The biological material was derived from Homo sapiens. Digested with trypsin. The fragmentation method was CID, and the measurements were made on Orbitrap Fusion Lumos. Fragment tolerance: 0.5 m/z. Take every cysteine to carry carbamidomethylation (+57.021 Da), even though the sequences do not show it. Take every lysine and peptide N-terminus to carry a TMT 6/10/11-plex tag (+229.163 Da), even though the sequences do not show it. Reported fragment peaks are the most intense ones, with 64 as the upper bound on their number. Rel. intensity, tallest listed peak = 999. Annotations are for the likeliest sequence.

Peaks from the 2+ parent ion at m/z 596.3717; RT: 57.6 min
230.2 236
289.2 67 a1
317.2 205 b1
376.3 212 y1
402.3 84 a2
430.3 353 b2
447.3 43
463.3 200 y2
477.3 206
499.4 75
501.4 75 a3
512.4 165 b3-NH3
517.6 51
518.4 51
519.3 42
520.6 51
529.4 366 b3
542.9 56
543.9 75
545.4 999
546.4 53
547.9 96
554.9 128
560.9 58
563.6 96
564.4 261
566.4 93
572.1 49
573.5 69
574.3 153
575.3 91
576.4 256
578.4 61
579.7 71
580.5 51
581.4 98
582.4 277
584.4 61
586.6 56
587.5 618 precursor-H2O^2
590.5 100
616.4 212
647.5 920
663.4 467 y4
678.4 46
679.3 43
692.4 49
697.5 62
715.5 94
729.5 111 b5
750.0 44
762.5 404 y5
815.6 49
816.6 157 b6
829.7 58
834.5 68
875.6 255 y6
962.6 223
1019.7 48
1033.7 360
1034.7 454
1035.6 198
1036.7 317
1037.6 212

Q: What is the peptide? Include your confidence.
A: SIVEASK
Match probability: 90%

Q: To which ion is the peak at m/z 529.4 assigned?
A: The peak at m/z 529.4 is the ion b3, which here means the first 3 residues (SIV), charge 1+.